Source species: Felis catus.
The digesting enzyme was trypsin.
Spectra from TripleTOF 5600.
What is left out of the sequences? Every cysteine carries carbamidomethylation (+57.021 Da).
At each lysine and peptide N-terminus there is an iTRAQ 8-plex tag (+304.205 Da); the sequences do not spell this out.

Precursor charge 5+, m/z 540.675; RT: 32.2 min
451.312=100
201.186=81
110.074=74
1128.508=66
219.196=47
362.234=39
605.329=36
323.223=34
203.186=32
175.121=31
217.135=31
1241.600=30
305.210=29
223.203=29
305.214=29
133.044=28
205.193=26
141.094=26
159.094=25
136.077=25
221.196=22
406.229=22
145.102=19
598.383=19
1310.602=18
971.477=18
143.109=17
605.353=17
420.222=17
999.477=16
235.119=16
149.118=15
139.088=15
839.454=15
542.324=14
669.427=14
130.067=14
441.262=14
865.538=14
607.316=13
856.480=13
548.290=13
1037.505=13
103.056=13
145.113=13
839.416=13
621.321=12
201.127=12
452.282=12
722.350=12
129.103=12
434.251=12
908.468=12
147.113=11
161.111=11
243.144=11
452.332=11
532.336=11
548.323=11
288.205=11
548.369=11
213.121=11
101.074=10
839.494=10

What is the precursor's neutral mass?
The value is 2698.339 Da, the product of (m/z − 1.00728) and 5.

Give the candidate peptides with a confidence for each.
GWGPHCEICPFQGTVAFK [high, 99%]

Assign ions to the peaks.
110.074,H immonium
159.094,W immonium
305.210,tag ion
362.234,b1
420.222,b5²⁺
451.312,y1
548.323,b2
598.383,y2
605.329,b3
669.427,y3
839.454,b5
971.477,a6
999.477,b6
1128.508,b7
1241.600,b8